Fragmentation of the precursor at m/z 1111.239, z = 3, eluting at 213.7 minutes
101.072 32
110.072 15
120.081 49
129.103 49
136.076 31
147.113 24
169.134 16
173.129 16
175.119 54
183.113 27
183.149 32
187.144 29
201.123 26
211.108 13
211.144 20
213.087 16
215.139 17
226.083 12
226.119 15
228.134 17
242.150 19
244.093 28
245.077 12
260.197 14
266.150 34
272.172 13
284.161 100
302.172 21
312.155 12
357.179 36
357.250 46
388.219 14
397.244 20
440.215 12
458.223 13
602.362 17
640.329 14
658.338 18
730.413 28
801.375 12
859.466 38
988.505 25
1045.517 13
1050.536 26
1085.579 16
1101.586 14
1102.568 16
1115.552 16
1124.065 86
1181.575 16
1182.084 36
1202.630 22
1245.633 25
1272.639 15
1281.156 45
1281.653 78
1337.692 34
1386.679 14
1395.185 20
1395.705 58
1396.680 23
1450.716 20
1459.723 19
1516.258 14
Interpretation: LSTLQDIAKDFPRGEESLETLEEQSAGVIR
Confidence: high
Mods: none; Monoisotopic mass: 3330.6943 Da; Explained intensity: 67%; Bond coverage: 16 of 29; Precursor neutral mass: 3330.695 Da; Order taken from the database: L1-S2, L4-Q5, P12-E19, S25-I29
Peak identities:
| m/z | ion |
|---|---|
| 175.119 | y1 |
| 602.362 | y6 |
| 730.413 | y7 |
| 859.466 | y8 |
| 988.505 | y9 |
| 1101.586 | y10 |
| 1202.630 | y11 |
| 1050.536 | y19++ |
| 1124.065 | y20++ |
| 1181.575 | y21++ |
| 1245.633 | y22++ |
| 1281.156 | y23++ |
| 1337.692 | y24++ |
| 1395.185 | y25++ |
| 201.123 | b2 |
| 302.172 | b3 |
| 658.338 | b6 |
| 1085.579 | b10 |
| 1115.552 | y20-NH3++ |
| 1272.639 | y23-NH3++ |
| 1386.679 | y25-NH3++ |
| 1450.716 | y26-NH3++ |
| 183.113 | b2-H2O |
| 284.161 | b3-H2O |
| 397.244 | b4-H2O |
| 640.329 | b6-H2O |
| 173.129 | a2 |
| 187.144 | TL-CO internal |
| 215.139 | TL internal |
| 228.134 | AGV internal |
| 242.150 | LQ internal |
| 244.093 | QD internal |
| 357.179 | LQD internal |
| 458.223 | TLQD internal |
| 101.072 | immonium Q |
| 120.081 | immonium F |
| 1182.084 | y21++ 13C |
| 1281.653 | y23++ 13C |

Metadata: Derived from Homo sapiens. The sample: material: peripheral blood mononuclear cells; treatment: inflammatory stimulation plus dexamethasone; extract: nuclear proteins; method: Q Exactive LC-MS/MS. The protease used was trypsin. Fragmentation = HCD.